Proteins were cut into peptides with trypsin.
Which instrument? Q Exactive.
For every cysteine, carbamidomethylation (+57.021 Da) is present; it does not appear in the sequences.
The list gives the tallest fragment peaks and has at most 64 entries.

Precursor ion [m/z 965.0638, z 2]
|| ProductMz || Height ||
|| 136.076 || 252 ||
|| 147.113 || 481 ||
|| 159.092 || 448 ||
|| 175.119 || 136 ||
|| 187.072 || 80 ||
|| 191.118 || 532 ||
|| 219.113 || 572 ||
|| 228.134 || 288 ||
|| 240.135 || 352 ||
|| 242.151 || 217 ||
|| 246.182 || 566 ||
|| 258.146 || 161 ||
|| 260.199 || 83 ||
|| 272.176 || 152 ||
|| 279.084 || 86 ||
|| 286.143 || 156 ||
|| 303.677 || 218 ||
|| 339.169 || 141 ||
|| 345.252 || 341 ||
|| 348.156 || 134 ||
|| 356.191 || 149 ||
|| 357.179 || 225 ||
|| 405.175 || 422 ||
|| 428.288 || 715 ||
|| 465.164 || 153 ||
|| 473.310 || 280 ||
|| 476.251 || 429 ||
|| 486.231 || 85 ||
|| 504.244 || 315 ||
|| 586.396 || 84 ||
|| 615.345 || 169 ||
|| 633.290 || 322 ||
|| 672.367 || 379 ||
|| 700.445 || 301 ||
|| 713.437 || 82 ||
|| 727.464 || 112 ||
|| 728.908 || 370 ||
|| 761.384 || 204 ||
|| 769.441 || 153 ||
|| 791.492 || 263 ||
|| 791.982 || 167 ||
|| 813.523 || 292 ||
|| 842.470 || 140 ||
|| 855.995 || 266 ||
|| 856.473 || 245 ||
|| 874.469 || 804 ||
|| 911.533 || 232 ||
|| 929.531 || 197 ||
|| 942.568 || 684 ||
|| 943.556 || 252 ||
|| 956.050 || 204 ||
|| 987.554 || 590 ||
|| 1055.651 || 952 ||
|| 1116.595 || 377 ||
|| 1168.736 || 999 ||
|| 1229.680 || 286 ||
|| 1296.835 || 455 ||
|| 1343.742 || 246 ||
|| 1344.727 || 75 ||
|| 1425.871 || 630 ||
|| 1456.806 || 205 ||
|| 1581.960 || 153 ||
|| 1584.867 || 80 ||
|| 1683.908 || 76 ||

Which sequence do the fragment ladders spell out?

Given a precursor m/z of 965.0638 and a charge of 2+, the neutral mass equals 1928.113 Da.

y series, read from the C-terminus, starting from water plus a proton (19.018):
y1 147.113: +128.095 = K
y2 246.182: +99.069 = V
y3 345.252: +99.070 = V
y4 473.310: +128.058 = Q
y5 586.396: +113.086 = L/I
y6 700.445: +114.049 = N
y7 813.523: +113.078 = L/I
y8 942.568: +129.045 = E
y9 1055.651: +113.083 = L/I
y10 1168.736: +113.085 = L/I
y11 1296.835: +128.099 = K
y12 1425.871: +129.036 = E
y 1581.960: +156.089 = a gap that may be R, or G + V (this step gives no order)
Intact peptide (MH+) less the final y ion: 347.16 = a gap of unknown composition

With a proton (1.007) as the starting point, the b ladder from the N-terminus reads:
b2 219.113: +218.106 = a gap that may be A + F (this step gives no order)
b3 348.156: +129.043 = E
b4 405.175: +57.019 = G
b5 504.244: +99.069 = V
b6 633.290: +129.046 = E
b7 761.384: +128.094 = K
b8 874.469: +113.085 = L/I
b9 987.554: +113.085 = L/I
b10 1116.595: +129.041 = E
b11 1229.680: +113.085 = L/I
b13 1456.806: +227.126 = a gap that may be A + R, or L/I + N, or Q + V (this step gives no order)
b14 1584.867: +128.061 = Q
What is left from the last b ion to MH+ less water: 326.24 = a gap of unknown composition

Together the steps give [gap 218.106]EGVEKLLELNLQVVK, with each open stretch written as its mass. Any L could be I.

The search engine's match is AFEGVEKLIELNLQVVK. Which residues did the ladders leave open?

AF accounts for the 218.106 gap (calc. 218.106).
The whole peptide comes to 1928.098 Da, against 1928.113 measured.

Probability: 0.99
Fragment annotation: 147.113 y1 | 246.182 y2 | 345.252 y3 | 473.310 y4 | 586.396 y5 | 700.445 y6 | 813.523 y7 | 942.568 y8 | 1055.651 y9 | 1168.736 y10 | 1296.835 y11 | 1425.871 y12 | 713.437 y12++ | 1581.960 y14 | 791.492 y14++ | 929.531 y16++ | 219.113 b2 | 348.156 b3 | 405.175 b4 | 504.244 b5 | 633.290 b6 | 761.384 b7 | 874.469 b8 | 987.554 b9 | 1116.595 b10 | 1229.680 b11 | 615.345 b11++ | 672.367 b12++ | 1456.806 b13 | 728.908 b13++ | 1584.867 b14 | 842.470 b15++ | 486.231 b5-H2O | 191.118 a2 | 476.251 a5 | 956.050 precursor-H2O++ | 187.072 int. EG | 228.134 int. LN | 240.135 int. EK-H2O | 242.151 int. LQ | 258.146 int. EK | 286.143 int. EGV | 339.169 int. ELN-H2O | 356.191 int. NLQ | 357.179 int. ELN